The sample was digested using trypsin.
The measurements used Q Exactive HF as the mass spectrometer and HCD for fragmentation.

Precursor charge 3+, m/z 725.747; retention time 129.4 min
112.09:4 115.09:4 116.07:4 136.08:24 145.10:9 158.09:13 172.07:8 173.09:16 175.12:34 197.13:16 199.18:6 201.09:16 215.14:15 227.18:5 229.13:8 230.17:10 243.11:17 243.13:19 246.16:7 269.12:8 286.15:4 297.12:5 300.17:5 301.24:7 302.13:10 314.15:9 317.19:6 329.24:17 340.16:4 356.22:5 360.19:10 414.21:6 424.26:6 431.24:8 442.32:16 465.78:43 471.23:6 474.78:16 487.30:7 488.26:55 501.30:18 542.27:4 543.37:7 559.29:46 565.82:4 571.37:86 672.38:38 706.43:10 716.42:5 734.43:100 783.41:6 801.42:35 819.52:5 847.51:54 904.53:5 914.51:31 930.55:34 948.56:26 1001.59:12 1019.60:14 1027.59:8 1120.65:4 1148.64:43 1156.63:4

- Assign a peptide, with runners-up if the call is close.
  [+229.1629]-VLEYLTAEILELAGNAAR
How sure: 0.99
Close rivals: none found

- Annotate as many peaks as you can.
  112.09  imm(R-NH3)
136.08  imm(Y)
145.10  int. TA-CO
158.09  y(1)-NH3+
172.07  int. GN
173.09  int. TA
175.12  y(1)+
197.13  int. LT-H2O
199.18  int. IL-CO
201.09  int. AE
215.14  int. LT
227.18  int. IL
229.13  y(2)-NH3+
230.17  intact tag
243.11  int. AGN
243.13  int. LE
246.16  y(2)+
300.17  y(3)-NH3+
301.24  a(1)+
302.13  int. TAE
314.15  int. AGNA
317.19  y(3)+
329.24  b(1)+
356.22  int. EIL
414.21  y(4)-NH3+
431.24  y(4)+
442.32  b(2)+
471.23  y(5)-NH3+
488.26  y(5)+
542.27  y(6)-NH3+
543.37  a(3)+
559.29  y(6)+
571.37  b(3)+
672.38  y(7)+
706.43  a(4)+
716.42  b(4)-H2O+
734.43  b(4)+
783.41  y(8)-H2O+
801.42  y(8)+
819.52  a(5)+
847.51  b(5)+
914.51  y(9)+
930.55  b(6)-H2O+
948.56  b(6)+
1001.59  b(7)-H2O+
1019.60  b(7)+
1027.59  y(10)+
1120.65  a(8)+
1148.64  b(8)+
1156.63  y(11)+

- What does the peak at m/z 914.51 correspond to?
  m/z 914.51 is assigned as y(9)+, that is, the last 9 residues (LELAGNAAR), charge 1+.

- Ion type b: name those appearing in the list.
  b1, b2, b3, b4, b5, b6, b7 and b8.

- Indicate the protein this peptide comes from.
  Histone H2A type 1-B/E (H2AC4, P04908), residues 55 to 72; the same sequence is also encoded elsewhere (other genes: 12).

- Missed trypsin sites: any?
  Count: 0.